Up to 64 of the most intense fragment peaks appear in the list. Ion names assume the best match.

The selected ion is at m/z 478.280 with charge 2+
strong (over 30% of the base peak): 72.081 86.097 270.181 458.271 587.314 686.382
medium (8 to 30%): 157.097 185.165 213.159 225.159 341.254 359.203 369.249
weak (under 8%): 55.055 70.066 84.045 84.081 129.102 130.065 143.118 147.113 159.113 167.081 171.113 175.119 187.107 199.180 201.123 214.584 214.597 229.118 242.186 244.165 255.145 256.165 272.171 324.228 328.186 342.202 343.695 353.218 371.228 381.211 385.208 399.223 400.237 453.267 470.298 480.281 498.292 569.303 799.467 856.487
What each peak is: 175.119: y1 | 272.171: y2 | 359.203: y3 | 458.271: y4 | 587.314: y5 | 686.382: y6 | 343.695: y6²⁺ | 799.467: y7 | 400.237: y7²⁺ | 856.487: y8 | 157.097: b2 | 270.181: b3 | 369.249: b4 | 498.292: b5 | 255.145: y2-NH3 | 569.303: y5-H2O | 480.281: b5-H2O | 129.102: a2 | 242.186: a3 | 341.254: a4 | 470.298: a5 | 143.118: internal GL-CO | 159.113: internal VS-CO | 171.113: internal GL | 185.165: internal LV-CO | 187.107: internal VS | 201.123: internal VE-CO | 213.159: internal LV | 229.118: internal VE | 328.186: internal VEV | 342.202: internal LVE | 399.223: internal GLVE | 70.066: immonium P | 72.081: immonium V | 84.045: immonium E-H2O | 86.097: immonium L/I
Top hit: VGLVEVSPR (prob. 99%)
Modifications: none | Elemental formula: C42H74N12O13 | Calculated mass: 954.5498 Da | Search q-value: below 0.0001 | Taxon: Cryptococcus neoformans | Neutral mass: 954.545 Da | Stretches of unproven order: none

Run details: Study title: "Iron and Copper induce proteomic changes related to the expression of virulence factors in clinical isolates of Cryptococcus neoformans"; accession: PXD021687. Sample source (organism): Cryptococcus neoformans VNI. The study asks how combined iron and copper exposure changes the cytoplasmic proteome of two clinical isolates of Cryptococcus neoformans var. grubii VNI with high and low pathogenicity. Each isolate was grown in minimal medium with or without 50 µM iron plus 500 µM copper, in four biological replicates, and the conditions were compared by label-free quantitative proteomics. Sample conditions: strain: clinical isolate 2807 (VNI); material: cytoplasmic protein extract of yeast cells; medium: minimal medium. The proteins had been digested by trypsin. Instrument | Q Exactive HF.